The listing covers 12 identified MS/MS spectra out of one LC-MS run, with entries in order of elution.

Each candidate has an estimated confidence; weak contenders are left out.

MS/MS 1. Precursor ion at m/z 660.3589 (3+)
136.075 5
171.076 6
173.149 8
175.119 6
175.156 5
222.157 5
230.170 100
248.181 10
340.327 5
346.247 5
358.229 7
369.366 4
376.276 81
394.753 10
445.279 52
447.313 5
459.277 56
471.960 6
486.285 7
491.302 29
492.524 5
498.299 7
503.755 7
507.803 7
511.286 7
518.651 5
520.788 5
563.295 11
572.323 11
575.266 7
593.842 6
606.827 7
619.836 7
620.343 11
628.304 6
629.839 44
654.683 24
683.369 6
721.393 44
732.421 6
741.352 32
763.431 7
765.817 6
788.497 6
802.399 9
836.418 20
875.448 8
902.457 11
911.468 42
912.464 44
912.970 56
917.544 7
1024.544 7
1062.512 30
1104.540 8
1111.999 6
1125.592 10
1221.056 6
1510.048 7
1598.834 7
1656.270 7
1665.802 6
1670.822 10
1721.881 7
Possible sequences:
- [TMT6plex]-SK[TMT6plex]NEPEDTEDK[TMT6plex], 99%
Explained peaks: {"y1": 376.276, "y2": 491.302, "y3": 620.343, "y4": 721.393, "y5": 836.418, "y7": 1062.512, "b3": 788.497, "b3++": 394.753, "b4": 917.544, "b4++": 459.277, "b5++": 507.803, "b6++": 572.323, "b7++": 629.839, "b10++": 802.399, "parent-NH3+++": 654.683, "intact tag": 230.170}

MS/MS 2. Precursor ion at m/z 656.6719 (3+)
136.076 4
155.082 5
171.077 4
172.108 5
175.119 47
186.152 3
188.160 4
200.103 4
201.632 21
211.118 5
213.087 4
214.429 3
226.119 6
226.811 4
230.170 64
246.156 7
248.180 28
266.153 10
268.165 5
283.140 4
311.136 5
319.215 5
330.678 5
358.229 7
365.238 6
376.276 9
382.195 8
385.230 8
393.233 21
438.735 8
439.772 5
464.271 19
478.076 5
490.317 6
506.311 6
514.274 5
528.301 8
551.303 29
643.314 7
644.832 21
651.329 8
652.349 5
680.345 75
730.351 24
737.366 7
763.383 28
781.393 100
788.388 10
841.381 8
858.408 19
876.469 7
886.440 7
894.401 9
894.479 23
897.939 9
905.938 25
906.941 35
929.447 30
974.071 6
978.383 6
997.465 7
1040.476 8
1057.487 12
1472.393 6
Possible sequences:
- [TMT6plex]-YASETLQAQSEEARR, 99%
Explained peaks: {"y1": 175.119, "y3++": 201.632, "y4++": 266.153, "y5++": 330.678, "y11++": 644.832, "y14++": 788.388, "b1": 393.233, "b2": 464.271, "b3": 551.303, "b4": 680.345, "b5": 781.393, "b6": 894.479, "y3-NH3": 385.230, "y4-NH3": 514.274, "y5-NH3": 643.314, "y6-NH3": 730.351, "y7-NH3": 858.408, "y8-NH3": 929.447, "b5-H2O": 763.383, "b6-H2O": 876.469, "a1": 365.238, "a4": 652.349, "int. QA-CO": 172.108, "int. QA": 200.103, "imm Y": 136.076, "intact tag": 230.170}

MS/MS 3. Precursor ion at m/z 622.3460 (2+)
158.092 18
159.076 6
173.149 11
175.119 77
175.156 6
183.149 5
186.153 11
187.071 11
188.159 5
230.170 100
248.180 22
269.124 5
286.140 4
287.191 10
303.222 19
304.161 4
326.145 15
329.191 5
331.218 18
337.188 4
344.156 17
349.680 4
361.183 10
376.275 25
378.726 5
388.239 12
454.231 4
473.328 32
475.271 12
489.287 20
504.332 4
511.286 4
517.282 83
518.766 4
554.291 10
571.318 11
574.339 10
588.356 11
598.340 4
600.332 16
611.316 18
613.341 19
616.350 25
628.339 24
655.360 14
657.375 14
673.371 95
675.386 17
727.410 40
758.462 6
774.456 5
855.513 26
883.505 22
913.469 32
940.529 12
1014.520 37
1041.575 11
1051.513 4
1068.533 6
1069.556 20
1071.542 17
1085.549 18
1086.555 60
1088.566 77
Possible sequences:
- [TMT6plex]-TGEVGPLGER, 99%
Explained peaks: {"y1": 175.119, "y2": 304.161, "y3": 361.183, "y5": 571.318, "y6": 628.339, "y7": 727.410, "y9": 913.469, "b1": 331.218, "b2": 388.239, "b3": 517.282, "b4": 616.350, "b5": 673.371, "b7": 883.505, "b8": 940.529, "y1-NH3": 158.092, "y3-NH3": 344.156, "y5-NH3": 554.291, "y6-NH3": 611.316, "b4-H2O": 598.340, "b5-H2O": 655.360, "a1": 303.222, "a3": 489.287, "a4": 588.356, "a7": 855.513, "parent-H2O++": 613.341, "int. GE-CO": 159.076, "int. GE": 187.071, "int. GEV": 286.140, "intact tag": 230.170}

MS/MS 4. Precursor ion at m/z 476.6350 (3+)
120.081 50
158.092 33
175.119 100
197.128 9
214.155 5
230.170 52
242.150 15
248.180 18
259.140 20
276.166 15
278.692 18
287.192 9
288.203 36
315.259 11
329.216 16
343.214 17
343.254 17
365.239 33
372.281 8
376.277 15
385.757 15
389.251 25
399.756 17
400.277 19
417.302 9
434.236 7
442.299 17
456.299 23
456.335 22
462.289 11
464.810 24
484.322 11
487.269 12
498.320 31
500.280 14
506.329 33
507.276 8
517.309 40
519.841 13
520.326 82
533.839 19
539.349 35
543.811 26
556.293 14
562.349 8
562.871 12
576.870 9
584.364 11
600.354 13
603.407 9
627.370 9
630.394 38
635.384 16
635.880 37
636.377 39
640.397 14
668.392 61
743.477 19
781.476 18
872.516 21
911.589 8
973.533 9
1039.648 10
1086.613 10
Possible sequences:
- [TMT6plex]-GLREILQITR, 99%
Explained peaks: {"y1": 175.119, "y2": 276.166, "y3": 389.251, "y4": 517.309, "y5": 630.394, "y6": 743.477, "y7": 872.516, "b1": 287.192, "b2": 400.277, "b3++": 278.692, "b4++": 343.214, "b5++": 399.756, "b6": 911.589, "b6++": 456.299, "b7": 1039.648, "b7++": 520.326, "b8++": 576.870, "y1-NH3": 158.092, "y2-NH3": 259.140, "y4-NH3": 500.280, "y9-H2O++": 562.349, "b3-NH3": 539.349, "b4-NH3": 668.392, "b5-NH3": 781.476, "a2": 372.281, "int. LQ-CO": 214.155, "int. LQ": 242.150, "intact tag": 230.170}

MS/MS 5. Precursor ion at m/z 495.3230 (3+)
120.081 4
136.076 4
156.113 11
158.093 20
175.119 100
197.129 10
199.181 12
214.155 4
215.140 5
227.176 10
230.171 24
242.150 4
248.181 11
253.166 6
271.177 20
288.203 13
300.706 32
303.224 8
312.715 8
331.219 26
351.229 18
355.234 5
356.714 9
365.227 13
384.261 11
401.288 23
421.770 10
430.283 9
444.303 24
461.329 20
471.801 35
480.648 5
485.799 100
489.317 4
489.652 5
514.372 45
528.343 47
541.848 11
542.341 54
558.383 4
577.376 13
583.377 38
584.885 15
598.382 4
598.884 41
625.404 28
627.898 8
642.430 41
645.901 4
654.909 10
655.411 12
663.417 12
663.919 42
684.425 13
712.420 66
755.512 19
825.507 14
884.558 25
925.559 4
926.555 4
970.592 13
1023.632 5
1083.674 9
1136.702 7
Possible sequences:
- [TMT6plex]-TLREIQILLR, 99%
Explained peaks: {"y1": 175.119, "y2": 288.203, "y3": 401.288, "y4": 514.372, "y5": 642.430, "y6": 755.512, "y7": 884.558, "y9++": 577.376, "b1": 331.219, "b2": 444.303, "b3++": 300.706, "b4++": 365.227, "b5++": 421.770, "b6": 970.592, "b6++": 485.799, "b7": 1083.674, "b7++": 542.341, "b8++": 598.884, "y1-NH3": 158.093, "y2-NH3": 271.177, "y3-NH3": 384.261, "y5-NH3": 625.404, "y8-NH3": 1023.632, "b3-NH3": 583.377, "b4-NH3": 712.420, "b4-NH3++": 356.714, "b5-NH3": 825.507, "a1": 303.224, "parent-H2O+++": 489.317, "parent-NH3+++": 489.652, "int. IL-CO": 199.181, "int. IQ-CO": 214.155, "int. IL": 227.176, "int. IQ": 242.150, "int. IQI": 355.234, "intact tag": 230.171}

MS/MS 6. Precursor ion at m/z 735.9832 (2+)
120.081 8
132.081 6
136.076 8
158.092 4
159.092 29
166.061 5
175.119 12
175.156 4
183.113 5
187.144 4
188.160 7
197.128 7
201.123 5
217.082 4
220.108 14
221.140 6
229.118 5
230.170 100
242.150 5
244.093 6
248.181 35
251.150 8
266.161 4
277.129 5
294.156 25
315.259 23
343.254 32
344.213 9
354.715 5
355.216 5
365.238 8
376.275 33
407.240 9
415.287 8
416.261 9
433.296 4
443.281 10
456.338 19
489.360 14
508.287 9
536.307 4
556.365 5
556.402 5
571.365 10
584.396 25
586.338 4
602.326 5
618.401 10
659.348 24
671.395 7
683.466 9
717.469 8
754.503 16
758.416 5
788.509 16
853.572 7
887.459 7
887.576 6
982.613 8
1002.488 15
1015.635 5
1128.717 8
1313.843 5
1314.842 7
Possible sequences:
- [TMT6plex]-IIQVAVELK[TMT6plex], 99%
Explained peaks: {"y1": 376.275, "y2": 489.360, "y3": 618.401, "y4": 717.469, "y5": 788.509, "y6": 887.576, "y7": 1015.635, "y8": 1128.717, "b1": 343.254, "b2": 456.338, "b3": 584.396, "b4": 683.466, "b5": 754.503, "b6": 853.572, "b7": 982.613, "a1": 315.259, "a3": 556.402, "intact tag": 230.170}

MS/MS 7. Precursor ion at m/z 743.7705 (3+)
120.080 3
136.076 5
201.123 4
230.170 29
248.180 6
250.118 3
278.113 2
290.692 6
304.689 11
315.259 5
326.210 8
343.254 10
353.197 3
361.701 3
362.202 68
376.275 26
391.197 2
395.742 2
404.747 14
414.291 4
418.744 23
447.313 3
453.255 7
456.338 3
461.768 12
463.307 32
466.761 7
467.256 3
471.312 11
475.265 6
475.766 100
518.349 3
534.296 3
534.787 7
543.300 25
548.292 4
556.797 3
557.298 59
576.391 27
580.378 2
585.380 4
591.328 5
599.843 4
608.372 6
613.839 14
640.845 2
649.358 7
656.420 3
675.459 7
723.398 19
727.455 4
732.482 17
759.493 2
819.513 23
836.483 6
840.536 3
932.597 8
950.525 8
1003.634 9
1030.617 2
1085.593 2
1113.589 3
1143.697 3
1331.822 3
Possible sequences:
- [TMT6plex]-LAGHDINYLALSGVLSK[TMT6plex], 99%
Explained peaks: {"y1": 376.275, "y2": 463.307, "y3": 576.391, "y4": 675.459, "y5": 732.482, "y6": 819.513, "y7": 932.597, "y8": 1003.634, "b1": 343.254, "b2": 414.291, "b3": 471.312, "b4": 608.372, "b4++": 304.689, "b5": 723.398, "b5++": 362.202, "b6": 836.483, "b6++": 418.744, "b7": 950.525, "b7++": 475.766, "b8": 1113.589, "b8++": 557.298, "b9++": 613.839, "b10++": 649.358, "b5-H2O++": 353.197, "b7-H2O++": 466.761, "b7-NH3++": 467.256, "b8-H2O++": 548.292, "b10-NH3++": 640.845, "a1": 315.259, "a4": 580.378, "a8": 1085.593, "int. LS": 201.123, "int. NY-CO": 250.118, "int. NY": 278.113, "int. INY": 391.197, "imm Y": 136.076, "intact tag": 230.170}

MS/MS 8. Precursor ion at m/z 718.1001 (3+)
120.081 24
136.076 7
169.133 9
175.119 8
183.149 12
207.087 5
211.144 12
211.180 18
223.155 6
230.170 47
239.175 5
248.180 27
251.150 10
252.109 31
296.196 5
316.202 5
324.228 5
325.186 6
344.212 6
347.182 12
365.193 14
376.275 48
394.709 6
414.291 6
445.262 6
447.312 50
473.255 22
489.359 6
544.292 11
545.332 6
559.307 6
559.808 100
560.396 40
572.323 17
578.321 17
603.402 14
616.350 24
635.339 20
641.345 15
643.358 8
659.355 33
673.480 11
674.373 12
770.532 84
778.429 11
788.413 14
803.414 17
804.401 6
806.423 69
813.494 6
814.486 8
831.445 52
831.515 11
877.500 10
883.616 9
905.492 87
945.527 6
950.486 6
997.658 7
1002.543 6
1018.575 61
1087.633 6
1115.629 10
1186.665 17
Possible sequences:
- [TMT6plex]-NEVSFVIHNLPIIAK[TMT6plex], 99%
Explained peaks: {"y1": 376.275, "y2": 447.312, "y3": 560.396, "y4": 673.480, "y5": 770.532, "y6": 883.616, "y7": 997.658, "b1": 344.212, "b2": 473.255, "b3": 572.323, "b4": 659.355, "b5": 806.423, "b6": 905.492, "b7": 1018.575, "b8++": 578.321, "b9++": 635.339, "y13-H2O++": 831.515, "b4-H2O": 641.345, "b5-H2O": 788.413, "a2": 445.262, "a5": 778.429, "a6": 877.500, "int. LP-CO": 183.149, "int. LP": 211.144, "int. IH-CO": 223.155, "int. IH": 251.150, "int. HN": 252.109, "int. LPI": 324.228, "int. NLP": 325.186, "int. IHN": 365.193, "imm F": 120.081, "intact tag": 230.170}

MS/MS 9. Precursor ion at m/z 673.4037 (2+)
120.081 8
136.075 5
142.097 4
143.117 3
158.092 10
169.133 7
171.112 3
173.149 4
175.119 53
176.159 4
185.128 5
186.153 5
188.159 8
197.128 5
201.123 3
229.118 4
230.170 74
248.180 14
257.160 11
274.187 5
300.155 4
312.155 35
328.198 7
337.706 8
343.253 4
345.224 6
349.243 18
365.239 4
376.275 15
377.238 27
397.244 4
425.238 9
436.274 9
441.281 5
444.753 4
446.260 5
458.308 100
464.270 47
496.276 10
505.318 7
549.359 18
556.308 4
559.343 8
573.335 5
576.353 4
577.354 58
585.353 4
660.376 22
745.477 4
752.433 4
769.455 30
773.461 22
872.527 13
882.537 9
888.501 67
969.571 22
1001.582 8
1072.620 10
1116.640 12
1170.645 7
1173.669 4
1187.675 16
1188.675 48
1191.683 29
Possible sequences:
- [TMT6plex]-FSLPVDLAVR, 99%
Explained peaks: {"y1": 175.119, "y2": 274.187, "y3": 345.224, "y4": 458.308, "y5": 573.335, "y7": 769.455, "y8": 882.537, "y9": 969.571, "b1": 377.238, "b2": 464.270, "b3": 577.354, "b6": 888.501, "b7": 1001.582, "b8": 1072.620, "y1-NH3": 158.092, "y2-NH3": 257.160, "y3-NH3": 328.198, "y4-NH3": 441.281, "y5-NH3": 556.308, "y7-NH3": 752.433, "b2-H2O": 446.260, "b3-H2O": 559.343, "a1": 349.243, "a2": 436.274, "a3": 549.359, "int. AV-CO": 143.117, "int. PV-CO": 169.133, "int. AV": 171.112, "int. LA": 185.128, "int. PV": 197.128, "int. SL": 201.123, "int. DL": 229.118, "int. DLA": 300.155, "int. PVD": 312.155, "int. SLPV": 397.244, "int. LPVD": 425.238, "int. PVDLA": 496.276, "imm F": 120.081, "intact tag": 230.170}

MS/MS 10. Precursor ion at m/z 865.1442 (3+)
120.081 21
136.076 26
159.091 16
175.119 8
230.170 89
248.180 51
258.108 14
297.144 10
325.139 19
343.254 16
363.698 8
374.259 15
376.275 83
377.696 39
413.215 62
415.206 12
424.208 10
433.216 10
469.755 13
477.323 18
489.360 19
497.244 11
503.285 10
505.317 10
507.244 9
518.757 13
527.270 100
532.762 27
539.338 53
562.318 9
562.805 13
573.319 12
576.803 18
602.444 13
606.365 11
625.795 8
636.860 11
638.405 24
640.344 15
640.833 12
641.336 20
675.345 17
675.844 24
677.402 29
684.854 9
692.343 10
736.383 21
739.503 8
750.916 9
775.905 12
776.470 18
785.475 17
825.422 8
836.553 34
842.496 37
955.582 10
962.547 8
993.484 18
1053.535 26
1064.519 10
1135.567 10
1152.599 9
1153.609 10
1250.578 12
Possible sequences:
- [TMT6plex]-LC[Carbamidomethyl]HNALDVQSLSALGFVYK[TMT6plex], 99%
Explained peaks: {"y1": 376.275, "y2": 539.338, "y3": 638.405, "y4": 785.475, "y5": 842.496, "y6": 955.582, "b1": 343.254, "b2": 503.285, "b3": 640.344, "b4++": 377.696, "b5": 825.422, "b5++": 413.215, "b6++": 469.755, "b7": 1053.535, "b7++": 527.270, "b8": 1152.599, "b8++": 576.803, "b9++": 640.833, "b7-NH3++": 518.757, "b8-NH3": 1135.567, "b10-H2O++": 675.345, "imm F": 120.081, "imm Y": 136.076, "intact tag": 230.170, "b10-H2O++ 13C": 675.844, "b8 13C": 1153.609}

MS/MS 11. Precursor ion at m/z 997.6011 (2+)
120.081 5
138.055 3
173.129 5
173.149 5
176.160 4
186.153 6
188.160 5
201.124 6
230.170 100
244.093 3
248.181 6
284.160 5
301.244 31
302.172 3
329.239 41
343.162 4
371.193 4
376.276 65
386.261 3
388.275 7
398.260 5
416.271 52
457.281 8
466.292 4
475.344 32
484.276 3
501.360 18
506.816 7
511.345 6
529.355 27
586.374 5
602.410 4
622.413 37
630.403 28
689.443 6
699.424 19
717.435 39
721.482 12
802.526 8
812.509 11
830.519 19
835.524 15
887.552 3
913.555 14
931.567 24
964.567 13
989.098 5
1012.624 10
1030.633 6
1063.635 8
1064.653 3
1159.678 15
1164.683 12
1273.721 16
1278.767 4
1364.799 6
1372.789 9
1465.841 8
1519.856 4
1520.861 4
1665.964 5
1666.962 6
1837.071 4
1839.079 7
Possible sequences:
- [TMT6plex]-VSITSITVENVFVK[TMT6plex], 99%
Explained peaks: {"y1": 376.276, "y2": 475.344, "y3": 622.413, "y4": 721.482, "y5": 835.524, "y6": 964.567, "y7": 1063.635, "y8": 1164.683, "y10": 1364.799, "y11": 1465.841, "y13": 1665.964, "b1": 329.239, "b2": 416.271, "b3": 529.355, "b4": 630.403, "b5": 717.435, "b6": 830.519, "b7": 931.567, "b8": 1030.633, "b9": 1159.678, "b10": 1273.721, "b11": 1372.789, "b12": 1519.856, "b2-H2O": 398.260, "b3-H2O": 511.345, "b5-H2O": 699.424, "b6-H2O": 812.509, "b7-H2O": 913.555, "b8-H2O": 1012.624, "a1": 301.244, "a2": 388.275, "a3": 501.360, "a4": 602.410, "a5": 689.443, "a6": 802.526, "int. SI-CO": 173.129, "int. SI": 201.124, "int. EN": 244.093, "int. SIT-H2O": 284.160, "int. SIT": 302.172, "int. VEN": 343.162, "imm F": 120.081, "intact tag": 230.170, "b12 13C": 1520.861, "y13 13C": 1666.962}

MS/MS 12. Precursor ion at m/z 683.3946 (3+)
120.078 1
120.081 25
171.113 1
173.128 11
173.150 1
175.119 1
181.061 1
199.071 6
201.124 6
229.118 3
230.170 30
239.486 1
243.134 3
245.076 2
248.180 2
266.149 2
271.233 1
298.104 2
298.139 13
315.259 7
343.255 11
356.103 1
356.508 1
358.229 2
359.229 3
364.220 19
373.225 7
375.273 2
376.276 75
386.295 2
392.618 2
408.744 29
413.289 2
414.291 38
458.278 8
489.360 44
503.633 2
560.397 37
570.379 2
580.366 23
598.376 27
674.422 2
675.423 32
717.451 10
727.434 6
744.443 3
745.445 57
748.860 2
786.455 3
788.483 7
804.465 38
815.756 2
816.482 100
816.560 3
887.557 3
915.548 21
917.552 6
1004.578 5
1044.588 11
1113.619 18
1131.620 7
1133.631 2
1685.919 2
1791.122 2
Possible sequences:
- [TMT6plex]-IAPSFAVESIEDALK[TMT6plex], 99%
Explained peaks: {"y1": 376.276, "y2": 489.360, "y3": 560.397, "y4": 675.423, "y5": 804.465, "y6": 917.552, "y7": 1004.578, "y8": 1133.631, "b1": 343.255, "b2": 414.291, "b4": 598.376, "b5": 745.445, "b6": 816.482, "b7": 915.548, "b8": 1044.588, "b9": 1131.620, "y5-H2O": 786.455, "b4-H2O": 580.366, "b5-H2O": 727.434, "b9-H2O": 1113.619, "a1": 315.259, "a2": 386.295, "a4": 570.379, "a5": 717.451, "a6": 788.483, "a7": 887.557, "int. AV": 171.113, "int. SI-CO": 173.128, "int. SI": 201.124, "int. VE": 229.118, "int. IE": 243.134, "int. ED": 245.076, "imm F": 120.081, "intact tag": 230.170}

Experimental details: Species: Homo sapiens. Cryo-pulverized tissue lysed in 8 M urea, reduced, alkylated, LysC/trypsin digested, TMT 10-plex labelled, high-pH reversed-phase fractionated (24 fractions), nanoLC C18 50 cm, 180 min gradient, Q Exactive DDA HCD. Recorded for this sample: material: lung tissue; clinical group: never-smoker lung adenocarcinoma without EGFR or ALK alteration; extract: tryptic peptides, high-pH reversed-phase fraction, global proteome; fraction: 21. The protein sample was treated with trypsin for digestion. Mass spectrometer: Q Exactive. Fragmentation method: HCD.